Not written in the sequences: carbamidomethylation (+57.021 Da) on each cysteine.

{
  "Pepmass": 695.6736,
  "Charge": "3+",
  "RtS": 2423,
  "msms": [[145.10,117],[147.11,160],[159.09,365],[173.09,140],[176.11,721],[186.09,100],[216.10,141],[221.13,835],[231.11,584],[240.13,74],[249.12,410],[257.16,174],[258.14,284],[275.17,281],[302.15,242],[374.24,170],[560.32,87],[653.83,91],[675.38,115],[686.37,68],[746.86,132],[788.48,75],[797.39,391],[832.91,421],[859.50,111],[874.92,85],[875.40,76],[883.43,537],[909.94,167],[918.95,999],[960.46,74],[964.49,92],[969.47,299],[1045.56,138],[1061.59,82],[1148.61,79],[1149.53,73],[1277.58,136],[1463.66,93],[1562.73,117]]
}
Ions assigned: 147.11 y1 +K; 275.17 y2 +Q; 374.24 y3 +V; 560.32 y4 +W; 964.49 y7 +FEQ; 653.83 y10²⁺ +REG; 746.86 y12²⁺ +AD; 797.39 y13²⁺ +T; 832.91 y14²⁺ +A; 883.43 y15²⁺ +T; 918.95 y16²⁺ +A; 969.47 y17²⁺ +T; 249.12 b2 +FT; 257.16 y2-H2O; 258.14 y2-NH3; 874.92 y15-NH3²⁺; 909.94 y16-H2O²⁺; 960.46 y17-H2O²⁺; 231.11 b2-H2O; 302.15 b3-H2O; 221.13 a2; 145.10 internal TA-CO; 173.09 internal TA; 159.09 imm. W
First choice: FTATATADREGFEQWVQK [firm, 99%]
Monoisotopic mass: 2083.9963 Da
Mass error: +1.3 ppm
Bond coverage: 12 of 17
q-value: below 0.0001
Protein match: Ubiquinol oxidase subunit 2 (GPY51_11040, A0A6L9JNS8)
Measured neutral mass: 2083.999 Da
Order not shown by the fragments: A7-D8, R9-G11, F12-Q14

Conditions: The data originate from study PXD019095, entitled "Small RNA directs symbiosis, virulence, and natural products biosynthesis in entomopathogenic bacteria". Species sampled: Photorhabdus laumondii. Enzymatic digestion was performed using trypsin. MS instrument: Q Exactive.